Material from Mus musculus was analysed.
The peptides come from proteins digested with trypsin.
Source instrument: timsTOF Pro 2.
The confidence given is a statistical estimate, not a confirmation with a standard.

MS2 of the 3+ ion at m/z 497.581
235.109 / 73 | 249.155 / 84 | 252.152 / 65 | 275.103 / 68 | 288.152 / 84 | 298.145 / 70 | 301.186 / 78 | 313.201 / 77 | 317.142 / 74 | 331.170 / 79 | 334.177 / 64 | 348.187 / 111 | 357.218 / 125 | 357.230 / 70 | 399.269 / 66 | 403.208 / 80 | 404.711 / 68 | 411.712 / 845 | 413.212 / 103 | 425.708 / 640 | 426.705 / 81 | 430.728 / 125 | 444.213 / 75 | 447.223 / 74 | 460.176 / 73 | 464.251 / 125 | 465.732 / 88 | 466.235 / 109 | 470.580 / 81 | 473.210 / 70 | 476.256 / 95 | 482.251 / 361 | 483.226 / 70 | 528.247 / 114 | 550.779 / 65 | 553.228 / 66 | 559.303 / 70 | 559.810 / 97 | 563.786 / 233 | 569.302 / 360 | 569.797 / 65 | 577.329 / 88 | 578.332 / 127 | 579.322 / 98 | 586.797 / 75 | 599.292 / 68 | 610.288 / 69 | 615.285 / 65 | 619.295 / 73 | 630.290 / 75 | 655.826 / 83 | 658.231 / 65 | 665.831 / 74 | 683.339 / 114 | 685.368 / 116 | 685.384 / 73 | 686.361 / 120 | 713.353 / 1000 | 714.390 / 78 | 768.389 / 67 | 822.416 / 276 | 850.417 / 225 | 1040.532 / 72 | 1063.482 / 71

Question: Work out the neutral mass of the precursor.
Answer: (m/z − 1.00728) × 3 = 1489.721 Da.

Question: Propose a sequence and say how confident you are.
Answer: VTRPDSGHLYAM[Oxidation]K
Assignment confidence: 99%
Runners-up: none

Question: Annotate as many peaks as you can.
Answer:
mz,ion
528.247,y4
357.230,b3
569.302,b5
713.353,b7
850.417,b8
425.708,b8^2
482.251,b9^2
563.786,b10^2
301.186,y3-CH4SO
464.251,y4-CH4SO
577.329,y5-CH4SO
714.390,y6-CH4SO
822.416,a8

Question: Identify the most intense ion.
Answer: m/z 713.353 = b7; the first 7 residues (VTRPDSG), charge 1+.

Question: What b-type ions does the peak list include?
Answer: b3, b5, b7, b8, b9 and b10.